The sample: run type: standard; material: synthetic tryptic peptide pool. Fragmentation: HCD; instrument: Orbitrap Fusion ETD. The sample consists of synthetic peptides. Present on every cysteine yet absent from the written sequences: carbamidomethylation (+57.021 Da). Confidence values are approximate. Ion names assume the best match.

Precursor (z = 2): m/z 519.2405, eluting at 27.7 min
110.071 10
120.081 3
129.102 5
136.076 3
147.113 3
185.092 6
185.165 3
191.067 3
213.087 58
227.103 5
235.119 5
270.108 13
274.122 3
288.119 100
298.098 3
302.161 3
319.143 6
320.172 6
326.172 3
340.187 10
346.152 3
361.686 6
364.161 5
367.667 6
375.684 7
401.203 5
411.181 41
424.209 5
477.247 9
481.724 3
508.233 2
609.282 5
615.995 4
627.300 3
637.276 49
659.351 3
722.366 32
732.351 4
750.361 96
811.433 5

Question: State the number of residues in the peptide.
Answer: 9 residues.

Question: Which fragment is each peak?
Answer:
| m/z | ion |
|---|---|
| 191.067 | y2 |
| 288.119 | y3 |
| 401.203 | y4 |
| 627.300 | y6 |
| 274.122 | b2 |
| 411.181 | b3 |
| 508.233 | b4 |
| 637.276 | b5 |
| 319.143 | b5++ |
| 750.361 | b6 |
| 375.684 | b6++ |
| 424.209 | b7++ |
| 481.724 | b8++ |
| 270.108 | y3-H2O |
| 609.282 | y6-H2O |
| 732.351 | b6-H2O |
| 722.366 | a6 |
| 185.092 | int(PD-CO) |
| 213.087 | int(PD) |
| 227.103 | int(PE) |
| 235.119 | int(HP) |
| 298.098 | int(CH) |
| 326.172 | int(LPD) |
| 340.187 | int(PEL) |
| 346.152 | int(HPE-H2O) |
| 364.161 | int(HPE) |
| 477.247 | int(HPEL) |
| 110.071 | imm(H) |

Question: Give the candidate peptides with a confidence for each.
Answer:
1) LCHPELPDG (prob. 0.99)

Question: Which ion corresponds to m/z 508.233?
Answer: m/z 508.233 is assigned as b4, that is, the first 4 residues (LCHP), charge 1+.

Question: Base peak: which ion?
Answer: Ion: y3. m/z: 288.119. Corresponds to the last 3 residues (PDG), charge 1+.